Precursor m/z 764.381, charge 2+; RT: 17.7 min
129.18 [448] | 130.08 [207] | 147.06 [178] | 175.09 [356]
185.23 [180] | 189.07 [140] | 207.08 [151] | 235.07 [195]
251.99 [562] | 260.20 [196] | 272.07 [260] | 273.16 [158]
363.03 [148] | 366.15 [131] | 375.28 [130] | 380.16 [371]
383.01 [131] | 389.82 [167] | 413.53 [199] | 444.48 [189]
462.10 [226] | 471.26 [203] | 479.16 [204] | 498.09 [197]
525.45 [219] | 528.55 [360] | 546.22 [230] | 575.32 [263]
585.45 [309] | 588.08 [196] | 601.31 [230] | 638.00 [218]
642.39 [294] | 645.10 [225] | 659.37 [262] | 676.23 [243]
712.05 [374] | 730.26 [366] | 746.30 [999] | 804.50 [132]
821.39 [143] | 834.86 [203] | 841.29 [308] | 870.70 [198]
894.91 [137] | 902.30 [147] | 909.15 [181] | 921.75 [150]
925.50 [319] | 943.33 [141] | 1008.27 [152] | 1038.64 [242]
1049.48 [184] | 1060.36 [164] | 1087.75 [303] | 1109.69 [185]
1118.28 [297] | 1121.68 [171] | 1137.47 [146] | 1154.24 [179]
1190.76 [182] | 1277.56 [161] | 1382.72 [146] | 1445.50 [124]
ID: NHQVFSTEPNNLK (secure, 99%)
Elemental formula: C66H102N20O22
Share of listed intensity explained: 28%
Bonds covered: 7 of 12
Neutral mass: 1526.747 Da
Stretches of unproven order: N1-H2, S6-E8, P9-N11
What each peak is: 147.06 (y1), 260.20 (y2), 585.45 (y5), 902.30 (y8), 1049.48 (y9), 525.45 (y9 2+), 251.99 (b2), 380.16 (b3), 479.16 (b4), 943.33 (b8), 129.18 (y1-H2O), 471.26 (y4-NH3), 235.07 (b2-NH3), 363.03 (b3-NH3), 462.10 (b4-NH3), 925.50 (b8-H2O), 1137.47 (b10-NH3)

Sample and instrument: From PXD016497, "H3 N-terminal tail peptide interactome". In terms of species, the sample is from Xenopus laevis. Sample conditions: material: egg extract; extract: biotinylated H3.3 N-terminal tail peptide pull-down, streptavidin beads. Proteolysis: trypsin. Instrument used: Orbitrap Fusion. Fragmentation used: HCD. Fragments were measured at unit resolution, so match them within 0.5 m/z.